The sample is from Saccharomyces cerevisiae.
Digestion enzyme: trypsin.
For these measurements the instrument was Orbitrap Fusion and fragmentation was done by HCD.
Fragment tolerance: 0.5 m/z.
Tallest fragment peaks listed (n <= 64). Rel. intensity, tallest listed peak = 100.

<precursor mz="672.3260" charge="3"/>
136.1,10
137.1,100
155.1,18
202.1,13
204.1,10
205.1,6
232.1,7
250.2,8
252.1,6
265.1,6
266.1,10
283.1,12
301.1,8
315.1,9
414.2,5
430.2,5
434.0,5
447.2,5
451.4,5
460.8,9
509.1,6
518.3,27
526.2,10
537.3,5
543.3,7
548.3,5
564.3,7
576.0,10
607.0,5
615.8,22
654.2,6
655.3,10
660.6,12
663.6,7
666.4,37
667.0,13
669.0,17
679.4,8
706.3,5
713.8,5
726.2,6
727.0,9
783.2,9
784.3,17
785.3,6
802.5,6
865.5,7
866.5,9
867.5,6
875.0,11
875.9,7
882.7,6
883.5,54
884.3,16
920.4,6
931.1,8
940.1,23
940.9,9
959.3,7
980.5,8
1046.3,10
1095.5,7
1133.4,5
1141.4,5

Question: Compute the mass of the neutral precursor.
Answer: 2013.956 Da, i.e. (m/z − 1.00728) × 3.

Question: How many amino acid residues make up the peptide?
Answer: Residue count: 17.

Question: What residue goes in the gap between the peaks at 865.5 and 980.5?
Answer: The separation is 115.0, consistent with aspartate (D) at residue mass 115.0.

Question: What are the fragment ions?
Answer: y1 +K(+8.01) (155.1), y2 +Q (283.1), y4 +NE (526.2), y5 +E (655.3), y6 +E (784.3), y7 +K(+8.01) (920.4), y7^2 (460.8), y8^2 +D (518.3), y9^2 +D (576.0), y11^2 +AD (669.0), y12^2 +D (726.2), y13^2 +I (783.2), y15^2 +SN (883.5), y16^2 +I (940.1), b2 +K(+8.01)I (250.2), b5 +SNI (564.3), b6 +D (679.4), b8 +AD (865.5), b9 +D (980.5), b10 +D (1095.5), b10^2 (548.3), b14^2 (802.5), y1-H2O (137.1), y2-H2O (265.1), y2-NH3 (266.1), b2-H2O (232.1), p-H2O^3 (666.4), y6 13C (785.3)

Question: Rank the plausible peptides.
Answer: K(+8.01)ISNIDADDDK(+8.01)EENEQK(+8.01), probability 99%

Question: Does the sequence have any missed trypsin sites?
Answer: There are none.

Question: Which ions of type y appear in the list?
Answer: y1, y2, y4, y5, y6, y7, y8, y9, y11, y12, y13, y15 and y16.

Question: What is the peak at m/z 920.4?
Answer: The peak at m/z 920.4 is the ion y7, which here means the last 7 residues (KEENEQK), charge 1+.

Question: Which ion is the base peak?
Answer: That peak, m/z 137.1, is y1-H2O: the last residue (K), charge 1+ after loss of water.